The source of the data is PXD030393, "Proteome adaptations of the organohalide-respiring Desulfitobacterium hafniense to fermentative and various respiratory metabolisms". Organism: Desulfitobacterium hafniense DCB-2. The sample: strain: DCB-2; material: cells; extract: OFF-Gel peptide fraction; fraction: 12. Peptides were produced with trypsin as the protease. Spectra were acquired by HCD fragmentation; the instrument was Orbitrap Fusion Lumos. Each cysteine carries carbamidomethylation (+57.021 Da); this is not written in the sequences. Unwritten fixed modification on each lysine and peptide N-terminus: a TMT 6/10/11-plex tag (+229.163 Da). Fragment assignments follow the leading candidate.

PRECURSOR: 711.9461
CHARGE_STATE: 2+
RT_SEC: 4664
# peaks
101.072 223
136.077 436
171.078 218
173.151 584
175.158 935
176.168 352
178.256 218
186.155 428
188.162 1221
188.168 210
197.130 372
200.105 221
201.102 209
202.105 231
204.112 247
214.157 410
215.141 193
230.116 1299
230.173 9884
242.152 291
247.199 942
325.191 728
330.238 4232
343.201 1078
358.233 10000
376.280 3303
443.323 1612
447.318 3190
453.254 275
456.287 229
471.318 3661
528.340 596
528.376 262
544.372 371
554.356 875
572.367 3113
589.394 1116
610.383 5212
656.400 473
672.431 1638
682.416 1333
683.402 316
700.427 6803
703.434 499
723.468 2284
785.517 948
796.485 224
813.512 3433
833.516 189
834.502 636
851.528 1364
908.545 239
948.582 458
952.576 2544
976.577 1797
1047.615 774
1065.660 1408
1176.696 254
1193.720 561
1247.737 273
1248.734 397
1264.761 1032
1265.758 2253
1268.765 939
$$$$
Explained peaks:
376.280  y(1)
447.318  y(2)
610.383  y(3)
723.468  y(4)
851.528  y(5)
952.576  y(6)
1065.660  y(7)
358.233  b(1)
471.318  b(2)
572.367  b(3)
700.427  b(4)
813.512  b(5)
976.577  b(6)
1047.615  b(7)
834.502  y(5)-NH3
554.356  b(3)-H2O
682.416  b(4)-H2O
683.402  b(4)-NH3
796.485  b(5)-NH3
330.238  a(1)
443.323  a(2)
544.372  a(3)
672.431  a(4)
785.517  a(5)
948.582  a(6)
703.434  precursor-NH3^2+
197.130  internal IT-H2O
214.157  internal QI-CO
215.141  internal IT
230.116  internal TQ
242.152  internal QI
325.191  internal ITQ-H2O
343.201  internal ITQ
456.287  internal ITQI
101.072  Imm-Q
136.077  Imm-Y
230.173  tag ion
Suggested sequence: QITQIYAK
Probability correct: 0.99
PTMs: only the fixed ones
Chemical formula: C60[13C]8H113N13[15N]2O17
Monoisotopic mass: 1421.8648 Da
Precursor error: +9.0 ppm
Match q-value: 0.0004
Precursor neutral mass: 1421.878 Da
Order not shown by the fragments: none